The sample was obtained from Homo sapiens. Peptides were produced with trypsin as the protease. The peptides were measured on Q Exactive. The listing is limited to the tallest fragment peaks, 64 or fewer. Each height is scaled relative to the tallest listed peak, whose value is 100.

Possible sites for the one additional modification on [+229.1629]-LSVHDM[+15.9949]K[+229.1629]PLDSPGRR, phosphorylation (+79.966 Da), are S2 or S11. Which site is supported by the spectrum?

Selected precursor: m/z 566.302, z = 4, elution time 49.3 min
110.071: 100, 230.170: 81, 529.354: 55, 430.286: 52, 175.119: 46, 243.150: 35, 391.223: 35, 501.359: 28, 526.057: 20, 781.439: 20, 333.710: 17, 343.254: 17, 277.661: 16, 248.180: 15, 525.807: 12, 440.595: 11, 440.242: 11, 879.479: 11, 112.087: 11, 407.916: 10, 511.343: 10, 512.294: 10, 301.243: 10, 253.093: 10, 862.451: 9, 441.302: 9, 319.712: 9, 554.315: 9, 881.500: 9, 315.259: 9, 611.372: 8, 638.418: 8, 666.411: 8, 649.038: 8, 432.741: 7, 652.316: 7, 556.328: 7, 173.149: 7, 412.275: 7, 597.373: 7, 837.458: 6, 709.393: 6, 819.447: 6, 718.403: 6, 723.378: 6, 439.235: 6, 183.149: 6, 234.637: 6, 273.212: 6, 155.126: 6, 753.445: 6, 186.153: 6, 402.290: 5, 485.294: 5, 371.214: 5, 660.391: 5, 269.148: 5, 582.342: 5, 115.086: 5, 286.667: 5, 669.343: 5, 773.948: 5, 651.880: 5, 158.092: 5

The answer is S11, corresponding to [+229.1629]-LSVHDM[+15.9949]K[+229.1629]PLDS[+79.9663]PGRR. A modification at S11 accounts for b5++ at 391.223, b2 at 430.286 and b3 at 529.354, whereas one at S2 does not.

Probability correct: 0.99
Matched peaks: [(110.071, "imm H"), (112.087, "imm R-NH3"), (158.092, "y1-NH3"), (175.119, "y1"), (230.170, "whole tag"), (234.637, "y4-NH3++"), (243.150, "y4++"), (253.093, "int HD"), (277.661, "y5-H3PO4++"), (315.259, "a1"), (333.710, "b4++"), (343.254, "b1"), (371.214, "y3-NH3"), (391.223, "b5++"), (402.290, "a2"), (412.275, "b2-H2O"), (430.286, "b2"), (440.242, "y8-H3PO4++"), (485.294, "y4"), (501.359, "a3"), (511.343, "b3-H2O"), (529.354, "b3"), (554.315, "y5-H3PO4"), (638.418, "a4"), (666.411, "b4"), (669.343, "y6-H3PO4"), (753.445, "a5"), (781.439, "b5"), (879.479, "y8-H3PO4")]